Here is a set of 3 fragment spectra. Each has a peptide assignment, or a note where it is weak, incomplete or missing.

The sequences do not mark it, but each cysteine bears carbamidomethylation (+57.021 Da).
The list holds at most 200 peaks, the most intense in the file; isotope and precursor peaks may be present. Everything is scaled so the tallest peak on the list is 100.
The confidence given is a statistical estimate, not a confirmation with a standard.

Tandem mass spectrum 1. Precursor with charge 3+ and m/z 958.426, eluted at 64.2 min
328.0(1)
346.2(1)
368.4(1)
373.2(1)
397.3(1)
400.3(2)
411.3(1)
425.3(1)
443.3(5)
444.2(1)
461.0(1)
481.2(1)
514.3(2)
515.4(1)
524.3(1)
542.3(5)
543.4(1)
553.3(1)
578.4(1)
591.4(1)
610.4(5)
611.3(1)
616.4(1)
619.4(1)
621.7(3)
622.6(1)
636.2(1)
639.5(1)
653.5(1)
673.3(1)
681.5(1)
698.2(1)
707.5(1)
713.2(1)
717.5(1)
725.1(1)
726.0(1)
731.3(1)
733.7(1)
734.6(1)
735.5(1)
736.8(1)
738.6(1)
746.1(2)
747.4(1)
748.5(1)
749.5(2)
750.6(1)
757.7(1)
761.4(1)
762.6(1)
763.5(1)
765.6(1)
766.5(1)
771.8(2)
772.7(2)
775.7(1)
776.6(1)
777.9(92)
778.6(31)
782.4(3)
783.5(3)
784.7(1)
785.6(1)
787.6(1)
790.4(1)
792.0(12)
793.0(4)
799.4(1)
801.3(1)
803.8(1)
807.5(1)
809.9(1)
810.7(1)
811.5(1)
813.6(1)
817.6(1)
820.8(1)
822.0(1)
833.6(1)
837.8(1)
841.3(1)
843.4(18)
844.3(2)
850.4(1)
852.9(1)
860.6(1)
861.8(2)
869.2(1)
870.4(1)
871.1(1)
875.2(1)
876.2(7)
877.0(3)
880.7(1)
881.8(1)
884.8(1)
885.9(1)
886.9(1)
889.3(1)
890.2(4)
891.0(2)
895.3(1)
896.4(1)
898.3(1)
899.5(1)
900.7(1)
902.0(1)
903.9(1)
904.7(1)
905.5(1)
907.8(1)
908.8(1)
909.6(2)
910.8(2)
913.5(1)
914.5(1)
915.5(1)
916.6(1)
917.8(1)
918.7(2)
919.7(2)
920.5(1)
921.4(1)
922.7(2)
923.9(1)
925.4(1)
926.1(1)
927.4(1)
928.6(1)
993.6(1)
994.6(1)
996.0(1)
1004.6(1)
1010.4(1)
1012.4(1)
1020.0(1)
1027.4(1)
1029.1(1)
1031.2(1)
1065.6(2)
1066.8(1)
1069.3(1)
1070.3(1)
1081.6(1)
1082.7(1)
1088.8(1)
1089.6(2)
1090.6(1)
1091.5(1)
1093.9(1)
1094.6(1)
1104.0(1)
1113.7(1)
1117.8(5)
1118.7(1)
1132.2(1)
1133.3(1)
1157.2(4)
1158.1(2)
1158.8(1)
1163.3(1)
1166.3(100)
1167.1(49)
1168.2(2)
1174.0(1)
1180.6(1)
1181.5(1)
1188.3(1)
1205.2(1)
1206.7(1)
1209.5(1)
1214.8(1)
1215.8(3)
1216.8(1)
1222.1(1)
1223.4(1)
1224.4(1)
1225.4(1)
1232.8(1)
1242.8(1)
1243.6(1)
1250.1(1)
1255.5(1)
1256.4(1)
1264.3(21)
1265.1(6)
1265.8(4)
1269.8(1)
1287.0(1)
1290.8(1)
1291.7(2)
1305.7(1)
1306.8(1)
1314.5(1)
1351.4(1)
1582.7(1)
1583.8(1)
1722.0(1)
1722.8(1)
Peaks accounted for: 610.4 -> y5; 782.4 -> y7; 792.0 -> y13^2+; 890.2 -> y15^2+; 1117.8 -> y19^2+; 1166.3 -> y20^2+; 777.9 -> y20^3+; 1264.3 -> y22^2+; 843.4 -> y22^3+; 876.2 -> y23^3+; 443.3 -> b4; 542.3 -> b5; 1157.2 -> y20-H2O^2+; 749.5 -> b14-H2O^2+; 444.2 -> b4 M+1; 543.4 -> b5 M+1; 611.3 -> y5 M+1
Assignment: MDVPVPPEQTPVPQDCYHGN(+0.98)GQSYR via the M+1 peak, probability 70%; else MDVPVPPEQ(+0.98)TPVPQDCYHGN(+0.98)GQSYR, probability 15%

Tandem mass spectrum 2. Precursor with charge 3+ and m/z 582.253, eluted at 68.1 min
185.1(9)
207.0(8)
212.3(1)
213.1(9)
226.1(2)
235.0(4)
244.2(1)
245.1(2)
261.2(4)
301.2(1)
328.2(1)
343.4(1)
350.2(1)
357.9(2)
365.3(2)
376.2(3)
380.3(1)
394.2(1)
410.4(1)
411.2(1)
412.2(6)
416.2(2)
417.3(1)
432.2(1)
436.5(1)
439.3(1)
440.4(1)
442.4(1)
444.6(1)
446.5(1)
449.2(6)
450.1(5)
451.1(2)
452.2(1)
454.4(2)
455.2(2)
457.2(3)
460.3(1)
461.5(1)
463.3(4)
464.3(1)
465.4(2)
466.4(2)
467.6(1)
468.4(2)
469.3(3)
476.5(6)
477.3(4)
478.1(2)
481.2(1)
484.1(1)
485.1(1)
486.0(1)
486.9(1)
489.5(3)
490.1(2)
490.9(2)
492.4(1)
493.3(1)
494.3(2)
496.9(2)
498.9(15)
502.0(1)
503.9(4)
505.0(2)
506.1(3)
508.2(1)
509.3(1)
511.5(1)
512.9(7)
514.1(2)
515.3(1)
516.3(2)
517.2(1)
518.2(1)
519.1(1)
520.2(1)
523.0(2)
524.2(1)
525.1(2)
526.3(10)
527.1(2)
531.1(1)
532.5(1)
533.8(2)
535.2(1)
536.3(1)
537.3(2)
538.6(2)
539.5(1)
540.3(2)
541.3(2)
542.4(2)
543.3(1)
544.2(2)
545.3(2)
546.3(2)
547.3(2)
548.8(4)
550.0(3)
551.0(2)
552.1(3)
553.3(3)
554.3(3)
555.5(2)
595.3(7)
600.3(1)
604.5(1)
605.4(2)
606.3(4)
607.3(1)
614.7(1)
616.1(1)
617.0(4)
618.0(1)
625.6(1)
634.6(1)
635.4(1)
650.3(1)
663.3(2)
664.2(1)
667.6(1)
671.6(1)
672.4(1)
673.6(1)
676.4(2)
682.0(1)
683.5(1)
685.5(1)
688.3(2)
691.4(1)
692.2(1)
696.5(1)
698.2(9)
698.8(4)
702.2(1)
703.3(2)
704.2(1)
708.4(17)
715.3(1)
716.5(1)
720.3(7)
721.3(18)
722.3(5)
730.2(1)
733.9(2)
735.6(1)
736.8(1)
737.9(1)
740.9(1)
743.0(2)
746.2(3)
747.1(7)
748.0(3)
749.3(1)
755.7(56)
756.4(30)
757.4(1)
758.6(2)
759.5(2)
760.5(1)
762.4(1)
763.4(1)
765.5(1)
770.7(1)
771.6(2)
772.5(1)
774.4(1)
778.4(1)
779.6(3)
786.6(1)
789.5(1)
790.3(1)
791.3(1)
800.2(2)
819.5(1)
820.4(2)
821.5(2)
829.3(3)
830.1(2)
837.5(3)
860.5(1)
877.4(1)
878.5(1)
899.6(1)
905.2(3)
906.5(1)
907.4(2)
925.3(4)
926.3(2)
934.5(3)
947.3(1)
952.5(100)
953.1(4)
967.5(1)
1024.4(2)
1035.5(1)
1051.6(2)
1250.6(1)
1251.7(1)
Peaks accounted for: 261.2 -> y2; 376.2 -> y3; 477.3 -> y4; 606.3 -> y5; 721.3 -> y6; 820.4 -> y7; 617.0 -> y10^2+; 698.2 -> y11^2+; 755.7 -> y12^2+; 235.0 -> b2; 925.3 -> b7; 463.3 -> b7^2+; 512.9 -> b8^2+; 703.3 -> y6-H2O; 907.4 -> b7-H2O; 207.0 -> a2; 478.1 -> y4 M+1; 607.3 -> y5 M+1; 704.2 -> y6-H2O M+1; 722.3 -> y6 M+1; 926.3 -> b7 M+1
Assignment: SFDYHQFVDETN(+0.98)NK, probability 90%; else SFDYHQFVDETNN(+0.98)K, probability 10%
PTMs: deamidation on N12 | Calculated monoisotopic mass: 1743.7376 Da | Bonds covered: 9 of 13 | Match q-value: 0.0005 | Order not shown by the fragments: S1-F2, H5-F7, N13-K14

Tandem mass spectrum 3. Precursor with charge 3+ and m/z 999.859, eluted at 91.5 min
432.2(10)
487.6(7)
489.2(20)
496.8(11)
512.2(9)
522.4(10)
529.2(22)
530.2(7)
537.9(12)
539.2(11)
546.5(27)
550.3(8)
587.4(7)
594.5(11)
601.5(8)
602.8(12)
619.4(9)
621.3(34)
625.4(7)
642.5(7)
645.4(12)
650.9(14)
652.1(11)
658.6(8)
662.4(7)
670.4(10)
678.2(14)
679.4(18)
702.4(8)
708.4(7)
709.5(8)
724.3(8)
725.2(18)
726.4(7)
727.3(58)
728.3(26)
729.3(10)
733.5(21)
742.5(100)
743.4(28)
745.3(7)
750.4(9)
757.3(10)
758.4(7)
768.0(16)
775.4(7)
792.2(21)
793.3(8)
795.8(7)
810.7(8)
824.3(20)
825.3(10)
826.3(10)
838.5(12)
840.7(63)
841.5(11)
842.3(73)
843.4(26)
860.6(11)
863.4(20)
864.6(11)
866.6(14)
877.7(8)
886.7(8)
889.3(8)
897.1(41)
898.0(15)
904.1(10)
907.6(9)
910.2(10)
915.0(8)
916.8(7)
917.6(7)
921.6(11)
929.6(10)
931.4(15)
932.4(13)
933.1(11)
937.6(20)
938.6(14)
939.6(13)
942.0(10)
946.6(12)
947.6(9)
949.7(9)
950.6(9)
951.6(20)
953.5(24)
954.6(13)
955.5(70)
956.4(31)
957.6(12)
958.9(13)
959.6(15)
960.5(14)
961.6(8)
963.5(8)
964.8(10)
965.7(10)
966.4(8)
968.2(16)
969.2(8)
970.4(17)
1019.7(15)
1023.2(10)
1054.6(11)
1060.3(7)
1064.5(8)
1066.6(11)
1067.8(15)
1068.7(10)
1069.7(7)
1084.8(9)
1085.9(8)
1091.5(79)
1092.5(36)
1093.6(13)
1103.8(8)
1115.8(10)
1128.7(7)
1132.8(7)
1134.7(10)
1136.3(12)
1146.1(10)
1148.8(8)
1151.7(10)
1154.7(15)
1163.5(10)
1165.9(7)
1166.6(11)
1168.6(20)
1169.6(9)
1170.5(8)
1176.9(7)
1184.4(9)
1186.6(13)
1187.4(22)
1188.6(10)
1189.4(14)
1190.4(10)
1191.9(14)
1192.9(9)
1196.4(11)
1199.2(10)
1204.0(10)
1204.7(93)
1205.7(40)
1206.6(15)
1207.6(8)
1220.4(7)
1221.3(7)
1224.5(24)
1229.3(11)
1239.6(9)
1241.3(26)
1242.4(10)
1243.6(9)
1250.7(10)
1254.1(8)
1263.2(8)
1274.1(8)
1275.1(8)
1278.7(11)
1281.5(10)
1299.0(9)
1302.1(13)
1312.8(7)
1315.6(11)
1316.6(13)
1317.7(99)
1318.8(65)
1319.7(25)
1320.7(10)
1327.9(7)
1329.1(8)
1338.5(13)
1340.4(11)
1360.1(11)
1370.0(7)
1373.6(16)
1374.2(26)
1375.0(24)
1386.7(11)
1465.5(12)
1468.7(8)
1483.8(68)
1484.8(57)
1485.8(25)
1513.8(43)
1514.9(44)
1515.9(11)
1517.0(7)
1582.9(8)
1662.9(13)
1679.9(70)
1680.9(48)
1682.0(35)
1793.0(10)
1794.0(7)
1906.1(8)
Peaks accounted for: 670.4 -> y7; 727.3 -> y8; 842.3 -> y9; 955.5 -> y10; 1054.6 -> y11; 1168.6 -> y12; 1315.6 -> y13; 1386.7 -> y14; 1483.8 -> y15; 742.5 -> y15^2+; 1582.9 -> y16; 1679.9 -> y17; 840.7 -> y17^2+; 1793.0 -> y18; 897.1 -> y18^2+; 1906.1 -> y19; 953.5 -> y19^2+; 1067.8 -> y21^2+; 550.3 -> b5; 621.3 -> b6; 863.4 -> b9; 432.2 -> b9^2+; 496.8 -> b10^2+; 1091.5 -> b11; 546.5 -> b11^2+; 1204.7 -> b12; 602.8 -> b12^2+; 1317.7 -> b13; 1513.8 -> b15; 915.0 -> b18^2+; 1340.4 -> b27^2+; 775.4 -> b8-NH3; 1186.6 -> b12-H2O; 728.3 -> y8 M+1; 843.4 -> y9 M+1; 864.6 -> b9 M+1; 956.4 -> y10 M+1; 1092.5 -> b11 M+1; 1169.6 -> y12 M+1; 1205.7 -> b12 M+1; 1318.8 -> b13 M+1; 1484.8 -> y15 M+1; 1514.9 -> b15 M+1; 1680.9 -> y17 M+1; 1794.0 -> y18 M+1
Assignment: HIADLAGNAEVILPVPAFNVIN(+0.98)GGSHAGNK via the M+1 peak, probability 90%
PTMs: deamidation on N22 | Calculated monoisotopic mass: 2995.5516 Da | Bonds covered: 18 of 29 | Order not shown by the fragments: H1-L5, G7-A9, G24-A27, G28-K30

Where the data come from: Digestion was done with trypsin. The spectra come from LTQ Orbitrap Velos, and fragmentation was by CID. The fragment scans are low resolution (about ±0.5 m/z).